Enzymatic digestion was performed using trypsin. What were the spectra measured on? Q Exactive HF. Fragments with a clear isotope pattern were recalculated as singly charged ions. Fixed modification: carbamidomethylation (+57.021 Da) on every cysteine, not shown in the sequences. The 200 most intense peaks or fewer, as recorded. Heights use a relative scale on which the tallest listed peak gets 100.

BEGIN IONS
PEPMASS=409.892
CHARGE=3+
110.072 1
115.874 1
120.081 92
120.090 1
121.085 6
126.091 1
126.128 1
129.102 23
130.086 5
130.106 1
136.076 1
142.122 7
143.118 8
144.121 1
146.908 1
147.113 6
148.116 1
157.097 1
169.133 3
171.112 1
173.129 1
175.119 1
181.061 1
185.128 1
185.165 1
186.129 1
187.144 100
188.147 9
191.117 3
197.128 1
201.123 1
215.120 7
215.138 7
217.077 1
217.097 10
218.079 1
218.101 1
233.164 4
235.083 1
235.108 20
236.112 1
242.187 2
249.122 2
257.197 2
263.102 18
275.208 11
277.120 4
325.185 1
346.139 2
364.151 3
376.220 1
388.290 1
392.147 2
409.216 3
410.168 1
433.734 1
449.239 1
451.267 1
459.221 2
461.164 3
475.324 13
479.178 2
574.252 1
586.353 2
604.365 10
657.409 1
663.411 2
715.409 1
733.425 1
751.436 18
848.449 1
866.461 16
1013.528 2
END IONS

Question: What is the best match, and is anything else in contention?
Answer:
  TIFDFESIKK (near certain, 99%)

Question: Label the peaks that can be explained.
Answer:
120.08	F immonium
121.09	F immonium isotope
129.10	y(1)-H2O
130.09	y(1)-NH3
130.11	y(1)-H2O isotope
147.11	y(1)
148.12	y(1) isotope
173.13	int SI-CO
187.14	a(2)
188.15	a(2) isotope
197.13	b(2)-H2O
201.12	int SI
215.14	b(2)
235.11	int FD-CO
236.11	int FD-CO isotope
242.19	int IK
249.12	int FE-CO
257.20	y(2)-H2O
263.10	int FD
275.21	y(2)
277.12	int FE
346.14	int FES-H2O
364.15	int FES
376.22	y(6)^2+
388.29	y(3)
392.15	int DFE
410.17	int FDF
433.73	y(7)^2+
459.22	b(4)-H2O
475.32	y(4)
479.18	int DFES
586.35	y(5)-H2O
604.37	y(5)
733.43	y(6)-H2O
751.44	y(6)
848.45	y(7)-H2O
866.46	y(7)
1013.53	y(8)